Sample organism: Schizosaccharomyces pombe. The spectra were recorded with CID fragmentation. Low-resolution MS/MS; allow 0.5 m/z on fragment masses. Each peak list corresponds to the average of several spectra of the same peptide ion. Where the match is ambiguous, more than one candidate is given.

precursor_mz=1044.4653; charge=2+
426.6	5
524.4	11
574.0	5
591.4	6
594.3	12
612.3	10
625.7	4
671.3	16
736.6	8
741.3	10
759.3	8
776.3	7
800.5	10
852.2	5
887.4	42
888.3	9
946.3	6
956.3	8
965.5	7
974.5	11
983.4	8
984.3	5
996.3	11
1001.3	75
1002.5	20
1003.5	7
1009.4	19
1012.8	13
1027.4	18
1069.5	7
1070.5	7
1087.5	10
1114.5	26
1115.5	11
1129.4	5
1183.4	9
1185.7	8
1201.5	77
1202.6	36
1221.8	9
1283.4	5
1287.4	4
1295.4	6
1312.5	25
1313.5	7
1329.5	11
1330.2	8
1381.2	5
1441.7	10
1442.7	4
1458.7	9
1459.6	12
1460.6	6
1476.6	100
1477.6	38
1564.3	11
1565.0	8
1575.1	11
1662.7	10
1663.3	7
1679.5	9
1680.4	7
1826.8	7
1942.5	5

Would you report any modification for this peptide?
None.

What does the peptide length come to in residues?
Length: 17 residues.

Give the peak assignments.
  524.4 y4+
  671.3 y5+ +F
  800.5 y6+ +E
  1001.3 y8+ +NS
  1114.5 y9+ +I
  1201.5 y10+ +S
  1329.5 y11+ +Q
  1476.6 y12+ +F
  612.3 b5+
  759.3 b6+ +F
  974.5 b8+ +QS
  1087.5 b9+ +I
  1826.8 b15+
  983.4 y8-H2O+
  1312.5 y11-NH3+
  1458.7 y12-H2O+
  1459.6 y12-NH3+
  594.3 b5-H2O+
  741.3 b6-H2O+
  1069.5 b9-H2O+
  1070.5 b9-NH3+
  887.4 y7+ or b7+
  1662.7 y14+ or b14-NH3+
  1115.5 y9+ isotope
  1202.6 y10+ isotope
  1313.5 y11-NH3+ isotope
  1460.6 y12-NH3+ isotope
  1477.6 y12+ isotope

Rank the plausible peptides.
FYDSVFQSINSEFDFDK, probability 99%